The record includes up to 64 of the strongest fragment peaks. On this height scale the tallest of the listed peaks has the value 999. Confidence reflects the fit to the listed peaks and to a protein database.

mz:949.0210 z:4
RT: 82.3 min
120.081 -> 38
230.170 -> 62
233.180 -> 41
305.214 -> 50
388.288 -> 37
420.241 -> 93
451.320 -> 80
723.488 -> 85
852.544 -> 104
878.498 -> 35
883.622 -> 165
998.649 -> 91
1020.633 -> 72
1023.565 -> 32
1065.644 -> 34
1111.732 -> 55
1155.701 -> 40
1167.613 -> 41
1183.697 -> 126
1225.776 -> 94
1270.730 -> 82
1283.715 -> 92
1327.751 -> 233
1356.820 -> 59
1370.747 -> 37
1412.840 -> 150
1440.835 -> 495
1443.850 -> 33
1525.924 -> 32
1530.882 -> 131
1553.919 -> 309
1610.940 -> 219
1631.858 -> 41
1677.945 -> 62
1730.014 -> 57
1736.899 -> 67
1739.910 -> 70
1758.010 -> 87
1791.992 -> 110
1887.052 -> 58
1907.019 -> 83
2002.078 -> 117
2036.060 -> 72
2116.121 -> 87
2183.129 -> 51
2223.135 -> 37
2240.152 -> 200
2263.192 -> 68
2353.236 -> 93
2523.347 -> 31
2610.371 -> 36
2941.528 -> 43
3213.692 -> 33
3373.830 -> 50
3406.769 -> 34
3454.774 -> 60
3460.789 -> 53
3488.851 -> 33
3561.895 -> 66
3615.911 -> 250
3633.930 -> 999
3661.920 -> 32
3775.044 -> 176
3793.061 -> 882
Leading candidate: (tmtpro)-DK(tmtpro)PAYSGLLGFEDNFSSMNLDK(tmtpro)K(tmtpro)
Posterior probability: 0.99
PTMs: a TMTpro tag on the N-terminus, a TMTpro tag on K2, a TMTpro tag on K22 and a TMTpro tag on K23; Elemental formula: C146[13C]28H274N32[15N]8O50S; Share of listed intensity explained: 67%; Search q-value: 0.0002; Protein: Inositol polyphosphate 5-phosphatase OCRL (Ocrl, D3ZGS3); Position in protein: 143-165; Neutral mass: 3792.055 Da; Order not shown by the fragments: P3-A4
Annotation: y1 +K(tmtpro) at 451.320, y2 +K(tmtpro) at 883.622, y3 +D at 998.649, y4 +L at 1111.732, y5 +N at 1225.776, y6 +M at 1356.820, y7 +S at 1443.850, y8 +S at 1530.882, y9 +F at 1677.945, y10 +N at 1791.992, y11 +D at 1907.019, y12 +E at 2036.060, y13 +F at 2183.129, y14 +G at 2240.152, y15 +L at 2353.236, y17 +GL at 2523.347, y18 +S at 2610.371, y21 +PAY at 2941.528, y22 +K(tmtpro) at 3373.830, b1 +(tmtpro)-D at 420.241, b2 +K(tmtpro) at 852.544, b4 +PA at 1020.633, b5 +Y at 1183.697, b6 +S at 1270.730, b7 +G at 1327.751, b8 +L at 1440.835, b9 +L at 1553.919, b10 +G at 1610.940, b11 +F at 1758.010, b12 +E at 1887.052, b13 +D at 2002.078, b14 +N at 2116.121, b15 +F at 2263.192, y14-NH3 at 2223.135, a5 at 1155.701, a8 at 1412.840, a9 at 1525.924, a11 at 1730.014, p at 3793.061, imm F at 120.081, tag ion at 305.214

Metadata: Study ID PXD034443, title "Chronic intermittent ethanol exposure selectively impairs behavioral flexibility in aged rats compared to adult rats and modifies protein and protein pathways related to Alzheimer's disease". The biological material was derived from Rattus norvegicus. Sample conditions: material: hippocampus; time: aged (70 weeks old at start); tmt mix: ethanol gavage and water gavage rats; fraction: 10. The digestion used trypsin. The mass spectrometer was Q Exactive HF.